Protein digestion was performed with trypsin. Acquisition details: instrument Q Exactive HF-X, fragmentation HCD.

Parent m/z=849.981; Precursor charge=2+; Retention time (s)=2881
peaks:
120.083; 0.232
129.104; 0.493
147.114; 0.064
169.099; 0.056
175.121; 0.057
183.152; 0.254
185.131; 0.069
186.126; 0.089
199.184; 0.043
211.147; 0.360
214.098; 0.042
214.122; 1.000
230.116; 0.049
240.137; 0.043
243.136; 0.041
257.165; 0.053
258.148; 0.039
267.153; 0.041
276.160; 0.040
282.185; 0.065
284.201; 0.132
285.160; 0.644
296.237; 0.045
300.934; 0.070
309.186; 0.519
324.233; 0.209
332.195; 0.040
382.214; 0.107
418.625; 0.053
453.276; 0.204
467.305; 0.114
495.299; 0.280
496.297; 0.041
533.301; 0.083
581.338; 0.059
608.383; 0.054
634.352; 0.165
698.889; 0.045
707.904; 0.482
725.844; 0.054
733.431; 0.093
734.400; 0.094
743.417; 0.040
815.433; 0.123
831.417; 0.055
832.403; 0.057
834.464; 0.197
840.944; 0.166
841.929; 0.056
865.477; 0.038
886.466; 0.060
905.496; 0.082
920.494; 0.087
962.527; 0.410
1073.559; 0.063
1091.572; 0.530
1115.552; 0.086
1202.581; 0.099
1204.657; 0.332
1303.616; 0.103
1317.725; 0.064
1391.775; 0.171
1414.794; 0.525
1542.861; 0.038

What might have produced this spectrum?
(cam)-VGAPLIEGATVTGTVEK
Chance of being right: 0.90
Alternative assignments: none

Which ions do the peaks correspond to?
b2 (214.122); b3 (285.160); y11 (1091.572); y14 (1414.794); a1 (129.104); y14^2+ (707.904); y10 (962.527); internal PL (211.147); y12 (1204.657); b5 (495.299); internal PL-CO (183.152); internal PLI (324.233); internal PLIE (453.276); y8 (834.464); y6 (634.352); a5 (467.305); b4 (382.214); a2 (186.126); y5 (533.301); y9 (905.496); internal APL (282.185); y1 (147.114); y13 (1317.725); y11-H2O (1073.559); internal PLIEGA (581.338); internal AP (169.099); b6 (608.383); a3 (257.165); internal GAT (230.116); y14-H2O^2+ (698.889); b3-H2O (267.153); internal IE (243.136); y15^2+ (743.417); y2 (276.160); y2-H2O (258.148); y16 (1542.861); b9 (865.477)

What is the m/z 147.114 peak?
Assignment for m/z 147.114: y1, i.e. the last residue (K), charge 1+.

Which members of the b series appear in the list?
b2, b3, b4, b5, b6 and b9.